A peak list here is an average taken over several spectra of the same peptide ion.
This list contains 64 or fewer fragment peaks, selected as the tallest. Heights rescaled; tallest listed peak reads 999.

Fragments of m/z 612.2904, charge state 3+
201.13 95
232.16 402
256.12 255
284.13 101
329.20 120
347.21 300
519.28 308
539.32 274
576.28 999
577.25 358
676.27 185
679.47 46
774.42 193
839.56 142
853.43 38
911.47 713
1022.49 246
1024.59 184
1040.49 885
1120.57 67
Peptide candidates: {"GESAPTTAFGAAVVGGDN[Deamidated]GR": 0.90}
Mods: deamidation on N18
Molecular formula: C76H119N23O30
Calculated mass: 1833.8493 Da
Intensity explained: 51%
Cleavages seen: 6 of 19
From protein: Outer membrane protein assembly factor BamB (bamB, P77774)
Residues the ladder does not order: G1-A8, F9-A12, G16-D17, G19-R20
Ions assigned: 232.16 is y(2); 347.21 is y(3); 519.28 is y(5); 576.28 is y(6); 774.42 is y(8); 1120.57 is y(12); 329.20 is y(3)-18; 256.12 is b(3)-18; 577.25 is y(6) M+1

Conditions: The sample was sourced from Escherichia coli. Ion dissociation was performed by HCD. Fragment m/z values are accurate only to about 0.5.